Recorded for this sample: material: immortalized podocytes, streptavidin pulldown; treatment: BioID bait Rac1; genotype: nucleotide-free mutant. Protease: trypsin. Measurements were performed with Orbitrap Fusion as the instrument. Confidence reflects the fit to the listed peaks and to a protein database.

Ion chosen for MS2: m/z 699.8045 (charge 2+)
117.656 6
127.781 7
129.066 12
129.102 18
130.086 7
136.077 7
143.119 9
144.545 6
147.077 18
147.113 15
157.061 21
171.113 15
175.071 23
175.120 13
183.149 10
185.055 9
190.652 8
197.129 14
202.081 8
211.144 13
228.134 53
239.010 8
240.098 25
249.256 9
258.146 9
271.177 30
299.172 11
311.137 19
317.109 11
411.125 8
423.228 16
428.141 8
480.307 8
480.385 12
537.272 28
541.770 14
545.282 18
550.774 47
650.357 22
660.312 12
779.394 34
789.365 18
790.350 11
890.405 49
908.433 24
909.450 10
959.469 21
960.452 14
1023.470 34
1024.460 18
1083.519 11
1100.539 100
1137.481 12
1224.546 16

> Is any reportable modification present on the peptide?
No, none to report.

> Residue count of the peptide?
12 amino acid residues.

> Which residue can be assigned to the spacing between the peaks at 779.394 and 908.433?
Spacing 129.039 -> glutamate (E), residue mass 129.043.

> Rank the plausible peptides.
SSSNDEELNFEK
Estimated probability: 0.99

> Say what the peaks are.
147.11 [y1]; 423.23 [y3]; 537.27 [y4]; 650.36 [y5]; 779.39 [y6]; 908.43 [y7]; 1023.47 [y8]; 1224.55 [y10]; 175.07 [b2]; 129.10 [y1-H2O]; 130.09 [y1-NH3]; 258.15 [y2-H2O]; 157.06 [b2-H2O]; 147.08 [a2]; 317.11 [int(SND)]

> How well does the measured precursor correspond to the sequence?
Theory gives m/z 699.8046; the error is then -0.2 ppm.